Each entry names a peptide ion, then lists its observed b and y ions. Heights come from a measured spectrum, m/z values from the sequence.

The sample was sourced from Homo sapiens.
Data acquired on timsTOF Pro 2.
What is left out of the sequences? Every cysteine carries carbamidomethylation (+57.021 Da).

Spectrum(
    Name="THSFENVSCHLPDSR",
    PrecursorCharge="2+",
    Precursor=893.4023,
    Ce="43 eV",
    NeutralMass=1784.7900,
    mz_array=np.array([474.2307, 587.3148, 602.2569, 815.3682, 884.4043, 902.4003, 971.4363]),
    intensity_array=np.array([100, 45, 22, 28, 31, 43, 44]),
    label=["y4+", "y5+", "b5+", "b7+", "y7+", "b8+", "y8+"]
)

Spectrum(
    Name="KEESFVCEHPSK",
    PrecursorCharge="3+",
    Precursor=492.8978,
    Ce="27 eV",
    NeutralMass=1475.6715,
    mz_array=np.array([331.1976, 428.7027, 468.2565, 502.2369, 573.7479, 597.2991, 610.2742, 621.2878, 674.7955, 720.3563, 757.3298, 856.3982, 1003.4666, 1009.4295]),
    intensity_array=np.array([29, 36, 26, 17, 35, 100, 35, 32, 55, 52, 44, 22, 41, 33]),
    label=["y3+", "y7++", "y4+", "y8++", "b9++", "y5+", "y10++", "b5+", "y11++", "b6+", "y6+", "y7+", "y8+", "b8+"]
)

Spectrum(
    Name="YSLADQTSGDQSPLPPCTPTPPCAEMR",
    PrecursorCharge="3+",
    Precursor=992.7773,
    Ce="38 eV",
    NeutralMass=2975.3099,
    mz_array=np.array([435.2020, 529.7415, 678.3093, 757.3334, 763.3226, 860.3753, 1166.4960, 1253.5281, 1307.0725, 1463.6649]),
    intensity_array=np.array([45, 77, 44, 65, 40, 39, 46, 39, 100, 50]),
    label=["y3+", "y9++", "b6+", "y13++", "y6+", "y7+", "b11+", "b12+", "y24++", "b14+"]
)

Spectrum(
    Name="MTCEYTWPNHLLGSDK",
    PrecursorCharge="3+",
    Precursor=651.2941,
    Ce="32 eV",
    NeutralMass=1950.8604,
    mz_array=np.array([349.1718, 393.1261, 406.1932, 490.7616, 519.2773, 522.1687, 583.8013, 632.3614, 634.3251, 660.7604, 685.2320, 715.8568, 769.4203, 780.3781, 786.2797, 860.3934, 883.4632, 910.9172, 980.5160, 1166.5953, 1267.6429, 1559.7489]),
    intensity_array=np.array([50, 88, 37, 69, 73, 77, 98, 56, 72, 42, 36, 87, 30, 89, 50, 100, 30, 68, 89, 34, 34, 23]),
    label=["y3+", "b3+", "y4+", "y9++", "y5+", "b4+", "y10++", "y6+", "y11++", "b10++", "b5+", "y12++", "y7+", "y13++", "b6+", "y14++", "y8+", "y15++", "y9+", "y10+", "y11+", "y13+"]
)